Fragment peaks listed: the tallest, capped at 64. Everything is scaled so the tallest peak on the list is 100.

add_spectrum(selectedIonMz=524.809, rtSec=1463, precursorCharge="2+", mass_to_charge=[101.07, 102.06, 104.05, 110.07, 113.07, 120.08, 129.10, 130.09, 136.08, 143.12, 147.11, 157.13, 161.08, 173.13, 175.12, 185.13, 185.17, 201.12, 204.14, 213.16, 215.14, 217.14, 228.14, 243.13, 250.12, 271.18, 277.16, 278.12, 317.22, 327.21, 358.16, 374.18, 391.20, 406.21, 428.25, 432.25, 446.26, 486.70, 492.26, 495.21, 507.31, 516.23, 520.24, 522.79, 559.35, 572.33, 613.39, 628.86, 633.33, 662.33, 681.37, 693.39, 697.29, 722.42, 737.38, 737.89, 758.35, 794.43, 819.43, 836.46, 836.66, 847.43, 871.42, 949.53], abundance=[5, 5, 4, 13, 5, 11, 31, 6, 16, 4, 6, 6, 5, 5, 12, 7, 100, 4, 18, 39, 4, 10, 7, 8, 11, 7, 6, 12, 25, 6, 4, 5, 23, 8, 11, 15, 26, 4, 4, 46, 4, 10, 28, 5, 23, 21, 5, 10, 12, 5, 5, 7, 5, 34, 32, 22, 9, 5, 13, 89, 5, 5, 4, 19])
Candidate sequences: {"VLNYIEIGK": "near certain"}
PTMs: none
Source protein: L-glutamate gamma-semialdehyde dehydrogenase (DEACI_1914, A0A8S0X513)
Position in protein: 370-378
Taxon: Acididesulfobacillus acetoxydans
Observed mass: 1047.603 Da
What each peak is: 147.11 (y1); 204.14 (y2); 317.22 (y3); 446.26 (y4); 559.35 (y5); 722.42 (y6); 836.46 (y7); 949.53 (y8); 213.16 (b2); 327.21 (b3); 129.10 (y1-H2O); 130.09 (y1-NH3); 428.25 (y4-H2O); 819.43 (y7-NH3); 185.17 (a2); 215.14 (internal IE-CO); 228.14 (internal LN); 243.13 (internal IE); 250.12 (internal NY-CO); 277.16 (internal YI); 278.12 (internal NY); 391.20 (internal LNY); 520.24 (internal NYIE); 102.06 (immonium E); 136.08 (immonium Y)

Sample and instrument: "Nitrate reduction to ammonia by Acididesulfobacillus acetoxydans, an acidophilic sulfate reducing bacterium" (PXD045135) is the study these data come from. The specimen is from Acididesulfobacillus acetoxydans. Recorded for this sample: strain: DSM 29876; material: cells; medium: anoxic basal medium with glycerol and yeast extract; time: mid-exponential phase; treatment: nitrate as electron acceptor (20 mM nitrate). Peptides were generated by digestion with trypsin. The instrument was Orbitrap Exploris 480, and the fragmentation method was HCD.